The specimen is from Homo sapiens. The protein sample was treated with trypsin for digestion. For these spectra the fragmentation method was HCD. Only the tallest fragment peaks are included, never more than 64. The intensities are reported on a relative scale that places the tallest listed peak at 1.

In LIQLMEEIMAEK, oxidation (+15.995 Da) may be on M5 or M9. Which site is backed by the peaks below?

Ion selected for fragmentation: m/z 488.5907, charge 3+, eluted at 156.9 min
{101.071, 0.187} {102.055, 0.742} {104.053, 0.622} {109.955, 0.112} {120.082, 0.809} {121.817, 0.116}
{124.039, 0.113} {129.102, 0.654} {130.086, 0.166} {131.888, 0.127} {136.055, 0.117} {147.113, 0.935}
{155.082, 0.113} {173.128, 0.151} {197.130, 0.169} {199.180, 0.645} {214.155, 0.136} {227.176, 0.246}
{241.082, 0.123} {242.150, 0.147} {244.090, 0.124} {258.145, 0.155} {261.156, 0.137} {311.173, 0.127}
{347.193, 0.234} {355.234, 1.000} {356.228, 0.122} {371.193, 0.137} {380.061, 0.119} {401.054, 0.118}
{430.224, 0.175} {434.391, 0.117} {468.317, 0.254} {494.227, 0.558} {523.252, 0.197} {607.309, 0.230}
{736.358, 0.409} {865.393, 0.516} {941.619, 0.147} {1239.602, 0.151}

Compatible with y4 at 494.227, y6 at 736.358 and y7 at 865.393: M9. Not compatible: M5. The position is M9, as in LIQLMEEIM[Oxidation]AEK.

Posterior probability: 0.99
Peak assignments: 101.071 (imm. Q), 102.055 (imm. E), 104.053 (imm. M), 129.102 (y1-18), 130.086 (y1-17), 147.113 (y1), 199.180 (a2), 214.155 (int. IQ-28), 227.176 (b2), 242.150 (int. IQ), 258.145 (y2-18), 347.193 (y3), 355.234 (b3), 468.317 (b4), 494.227 (y4), 607.309 (y5), 736.358 (y6), 865.393 (y7)